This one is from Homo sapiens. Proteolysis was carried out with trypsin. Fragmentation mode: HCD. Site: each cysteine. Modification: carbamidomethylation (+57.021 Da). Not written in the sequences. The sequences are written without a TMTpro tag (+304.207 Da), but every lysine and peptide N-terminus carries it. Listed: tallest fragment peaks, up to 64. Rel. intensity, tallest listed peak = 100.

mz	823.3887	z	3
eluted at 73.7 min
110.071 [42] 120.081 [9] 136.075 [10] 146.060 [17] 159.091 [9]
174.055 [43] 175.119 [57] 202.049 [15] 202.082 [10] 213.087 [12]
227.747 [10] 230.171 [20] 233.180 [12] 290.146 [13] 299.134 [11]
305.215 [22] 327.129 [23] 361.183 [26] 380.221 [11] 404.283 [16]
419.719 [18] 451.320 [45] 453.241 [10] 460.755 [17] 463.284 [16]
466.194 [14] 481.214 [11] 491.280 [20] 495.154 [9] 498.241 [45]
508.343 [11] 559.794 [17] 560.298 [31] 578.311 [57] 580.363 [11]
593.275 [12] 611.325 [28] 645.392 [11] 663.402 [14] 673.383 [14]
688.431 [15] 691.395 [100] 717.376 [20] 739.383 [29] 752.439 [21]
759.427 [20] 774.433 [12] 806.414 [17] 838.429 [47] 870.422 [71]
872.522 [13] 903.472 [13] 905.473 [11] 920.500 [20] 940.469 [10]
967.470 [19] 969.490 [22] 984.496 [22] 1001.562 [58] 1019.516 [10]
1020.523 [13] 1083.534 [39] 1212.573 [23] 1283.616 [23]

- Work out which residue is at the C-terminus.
  Arginine, written R.

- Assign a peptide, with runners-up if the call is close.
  {"GESLM[Oxidation]EW[Dioxidation]AENVMQIHADR": 0.90}

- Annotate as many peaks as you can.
  175.119 y1 | 290.146 y2 | 361.183 y3 | 498.241 y4 | 611.325 y5 | 739.383 y6 | 870.422 y7 | 969.490 y8 | 1083.534 y9 | 1212.573 y10 | 1283.616 y11 | 491.280 b2 | 578.311 b3 | 691.395 b4 | 838.429 b5 | 967.470 b6 | 481.214 y4-17 | 560.298 b3-18 | 673.383 b4-18 | 774.433 b5-64 | 903.472 b6-64 | 463.284 a2 | 663.402 a4 | 495.154 int M[Oxidation]EW[Dioxidation] | 110.071 imm H | 159.091 imm W | 305.215 tag ion

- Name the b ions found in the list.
  b2, b3, b4, b5 and b6.

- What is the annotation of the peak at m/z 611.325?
  m/z 611.325 represents y5, namely the last 5 residues (IHADR), charge 1+.

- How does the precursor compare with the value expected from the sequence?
  From the calculated m/z, 823.3884, an error of +0.4 ppm follows.